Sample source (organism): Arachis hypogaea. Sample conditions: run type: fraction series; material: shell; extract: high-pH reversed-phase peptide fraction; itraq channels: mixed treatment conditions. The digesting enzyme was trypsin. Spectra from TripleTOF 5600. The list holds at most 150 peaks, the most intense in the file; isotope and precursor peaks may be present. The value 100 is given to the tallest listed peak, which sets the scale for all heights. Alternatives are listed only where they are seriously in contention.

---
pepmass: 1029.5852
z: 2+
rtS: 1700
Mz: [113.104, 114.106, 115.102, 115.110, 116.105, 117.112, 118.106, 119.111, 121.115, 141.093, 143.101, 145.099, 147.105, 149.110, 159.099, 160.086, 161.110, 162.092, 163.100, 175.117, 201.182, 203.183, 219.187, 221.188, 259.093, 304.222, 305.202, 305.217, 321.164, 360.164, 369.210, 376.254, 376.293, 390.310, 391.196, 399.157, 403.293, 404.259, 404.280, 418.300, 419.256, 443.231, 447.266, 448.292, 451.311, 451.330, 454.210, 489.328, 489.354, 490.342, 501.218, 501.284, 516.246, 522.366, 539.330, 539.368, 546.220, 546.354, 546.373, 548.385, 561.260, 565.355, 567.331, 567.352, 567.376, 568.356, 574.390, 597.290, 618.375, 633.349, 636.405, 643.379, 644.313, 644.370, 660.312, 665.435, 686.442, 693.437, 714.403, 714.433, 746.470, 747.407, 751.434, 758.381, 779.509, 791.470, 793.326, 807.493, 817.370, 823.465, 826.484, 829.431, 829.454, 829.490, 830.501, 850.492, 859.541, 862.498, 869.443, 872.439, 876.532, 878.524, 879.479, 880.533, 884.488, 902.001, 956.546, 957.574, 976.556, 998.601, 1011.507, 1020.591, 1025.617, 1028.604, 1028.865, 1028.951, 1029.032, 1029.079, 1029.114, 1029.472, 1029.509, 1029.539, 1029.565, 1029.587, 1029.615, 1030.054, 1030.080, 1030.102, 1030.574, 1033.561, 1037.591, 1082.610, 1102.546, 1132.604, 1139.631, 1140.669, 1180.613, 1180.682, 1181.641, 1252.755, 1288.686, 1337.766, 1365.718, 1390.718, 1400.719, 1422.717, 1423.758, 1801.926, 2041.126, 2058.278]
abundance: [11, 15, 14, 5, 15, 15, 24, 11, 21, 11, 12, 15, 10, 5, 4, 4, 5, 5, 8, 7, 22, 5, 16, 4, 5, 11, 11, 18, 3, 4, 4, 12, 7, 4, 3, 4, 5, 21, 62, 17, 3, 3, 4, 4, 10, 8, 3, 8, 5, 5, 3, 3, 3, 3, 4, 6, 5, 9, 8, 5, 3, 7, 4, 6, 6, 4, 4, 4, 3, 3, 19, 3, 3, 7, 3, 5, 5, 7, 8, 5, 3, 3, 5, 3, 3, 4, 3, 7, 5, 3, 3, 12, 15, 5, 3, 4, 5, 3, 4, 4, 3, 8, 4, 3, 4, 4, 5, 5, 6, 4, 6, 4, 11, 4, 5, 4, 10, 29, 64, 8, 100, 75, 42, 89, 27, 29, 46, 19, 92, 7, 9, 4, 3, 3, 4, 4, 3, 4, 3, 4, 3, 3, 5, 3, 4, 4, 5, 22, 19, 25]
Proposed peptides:
1) (itraq8)-LAGFNAFGGPADANK(itraq8) (0.90)
Monoisotopic mass: 2057.1155 Da
Mass error: +19.6 ppm
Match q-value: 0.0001
Residues whose order the peaks leave open: N5-A6, P10-A11
Annotated peaks: 113.10 is tag reporter; 114.11 is tag reporter; 115.10 is tag reporter; 115.11 is tag reporter; 116.11 is tag reporter; 117.11 is tag reporter; 118.11 is tag reporter; 119.11 is tag reporter; 121.12 is tag reporter; 305.22 is cleaved tag; 390.31 is a1; 418.30 is b1; 451.31 is y1; 489.33 is b2; 546.35 is b3; 565.36 is y2; 636.41 is y3; 665.44 is a4; 693.44 is b4; 751.43 is y4; 878.52 is b6; 976.56 is y7; 1033.56 is y8; 1082.61 is b8; 1139.63 is b9; 1180.61 is y9; 1365.72 is y11; 1422.72 is b12